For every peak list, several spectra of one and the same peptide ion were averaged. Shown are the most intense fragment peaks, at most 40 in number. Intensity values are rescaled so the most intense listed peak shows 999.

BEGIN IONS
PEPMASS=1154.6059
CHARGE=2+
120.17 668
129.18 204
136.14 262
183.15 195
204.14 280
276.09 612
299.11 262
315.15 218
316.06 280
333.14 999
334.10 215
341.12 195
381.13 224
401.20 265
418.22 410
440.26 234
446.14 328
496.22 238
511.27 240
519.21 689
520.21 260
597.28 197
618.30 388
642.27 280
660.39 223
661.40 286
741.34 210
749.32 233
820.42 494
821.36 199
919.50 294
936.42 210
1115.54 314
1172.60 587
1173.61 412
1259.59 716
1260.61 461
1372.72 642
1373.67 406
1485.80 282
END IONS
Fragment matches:
204.14: y2 +GK
519.21: y4 +WE
618.30: y5 +V
749.32: y6 +M
820.42: y7 +A
919.50: y8 +V
1115.54: y10 +PV
1172.60: y11 +G
1259.59: y12 +S
1372.72: y13 +I
1485.80: y14 +I
276.09: b2 +FQ
446.14: b4 +GL
660.39: b6 +VD
936.42: b8 +YI
129.18: y1-H2O
316.06: b3-NH3
642.27: b6-H2O
418.22: a4
315.15: b3-H2O or y3-H2O
333.14: y3 or b3
136.14: imm. Y
520.21: y4 isotope
821.36: y7 isotope
1173.61: y11 isotope
1260.61: y12 isotope
1373.67: y13 isotope
Best match: FQGLVDYIISGPVVAMVWEGK
Chance of being right: 99%
Modified residues: none | Formula: C109H166N24O29S | Matched intensity: 76% | Source protein: Nucleoside diphosphate kinase 1 (ndpk1, B4FK49) | Position in protein: 58-78 | Protein's organism: Zea mays | Stretches of unproven order: F1-Q2, G3-L4, V5-D6, P12-V13, W18-E19, G20-K21

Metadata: The sample is from Zea mays. Fragmentation method: HCD. Low-resolution MS/MS; allow 0.5 m/z on fragment masses.